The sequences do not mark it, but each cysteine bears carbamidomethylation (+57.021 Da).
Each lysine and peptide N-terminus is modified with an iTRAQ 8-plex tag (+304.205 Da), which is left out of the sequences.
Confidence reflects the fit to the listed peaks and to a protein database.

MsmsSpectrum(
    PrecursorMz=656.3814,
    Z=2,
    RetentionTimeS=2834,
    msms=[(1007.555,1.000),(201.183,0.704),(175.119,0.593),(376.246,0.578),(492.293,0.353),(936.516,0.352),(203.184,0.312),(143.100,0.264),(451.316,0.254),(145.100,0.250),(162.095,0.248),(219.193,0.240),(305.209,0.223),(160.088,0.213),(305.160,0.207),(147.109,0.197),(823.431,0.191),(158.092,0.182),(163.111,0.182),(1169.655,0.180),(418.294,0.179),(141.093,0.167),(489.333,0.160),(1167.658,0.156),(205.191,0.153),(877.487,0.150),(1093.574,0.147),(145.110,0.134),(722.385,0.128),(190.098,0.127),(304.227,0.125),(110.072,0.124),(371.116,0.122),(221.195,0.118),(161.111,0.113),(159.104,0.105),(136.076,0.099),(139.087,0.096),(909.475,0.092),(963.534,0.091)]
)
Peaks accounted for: y1 +R 175.119 | y4 +GIF 492.293 | y6 +TE 722.385 | y7 +T 823.431 | y8 +L 936.516 | b1 +A 376.246 | b2 +L 489.333 | b6 877.487 | y1-NH3 158.092 | y2-NH3 305.160
Leading candidate: ALTTEGIFR
Confidence: secure, 99%
Modified residues: only the fixed ones; Elemental formula: C52[13C]7H98N15[15N]O17; Mass error: -1.4 ppm; Intensity explained: 31%; Bond coverage: 6 of 8; Protein: Rho GTPase-activating protein 1 (ARHGAP1, Q07960); Observed mass: 1310.748 Da; Residues whose order the peaks leave open: T4-E5, I7-F8

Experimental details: Species: Homo sapiens. Conditions of this sample: material: uterosacral ligament connective tissue. Proteolysis was carried out with trypsin. Spectra were acquired on Q Exactive.